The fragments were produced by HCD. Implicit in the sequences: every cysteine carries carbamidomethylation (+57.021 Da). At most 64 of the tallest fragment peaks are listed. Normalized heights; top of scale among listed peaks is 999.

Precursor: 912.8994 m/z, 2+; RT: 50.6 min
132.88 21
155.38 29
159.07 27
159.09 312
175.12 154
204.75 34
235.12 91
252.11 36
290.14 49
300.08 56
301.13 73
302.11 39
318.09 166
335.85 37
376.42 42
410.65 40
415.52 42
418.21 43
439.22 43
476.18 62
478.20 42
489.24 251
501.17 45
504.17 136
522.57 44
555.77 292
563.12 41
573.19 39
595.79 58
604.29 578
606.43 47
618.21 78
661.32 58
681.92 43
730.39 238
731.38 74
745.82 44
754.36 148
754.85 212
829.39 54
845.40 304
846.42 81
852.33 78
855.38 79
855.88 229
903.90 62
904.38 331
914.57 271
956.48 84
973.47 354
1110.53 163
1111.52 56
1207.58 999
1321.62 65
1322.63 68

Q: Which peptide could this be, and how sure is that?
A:
* DSDWNPHQDLQAQDR, probability 0.99

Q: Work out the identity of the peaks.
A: 1207.58 = y10, 604.29 = y10(2+), 973.47 = y8, 904.38 = parent-17(2+), 159.09 = imm W, 845.40 = y7, 555.77 = y9(2+), 489.24 = y4, 730.39 = y6, 754.85 = y12(2+) iso1, 318.09 = b3, 1110.53 = y9, 175.12 = y1, 754.36 = y12(2+), 504.17 = b4, 235.12 = internal-PH, 855.38 = y14(2+), 852.33 = b7, 618.21 = b5, 301.13 = internal-WN, 1322.63 = y11 iso1, 1321.62 = y11, 903.90 = parent-18(2+), 476.18 = a4, 595.79 = y10-17(2+), 661.32 = y11(2+), 300.08 = b3-18, 290.14 = y2, 418.21 = y3, 478.20 = internal-PHQD, 302.11 = internal-DW

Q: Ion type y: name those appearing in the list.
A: y1, y2, y3, y4, y6, y7, y8, y9, y10, y11, y12 and y14.

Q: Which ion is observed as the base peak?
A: The peak at m/z 1207.58 is y10: the last 10 residues (PHQDLQAQDR), charge 1+.

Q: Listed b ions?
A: b3, b4, b5 and b7.

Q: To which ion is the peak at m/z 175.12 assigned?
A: The m/z 175.12 peak is y1, meaning the last residue (R), charge 1+.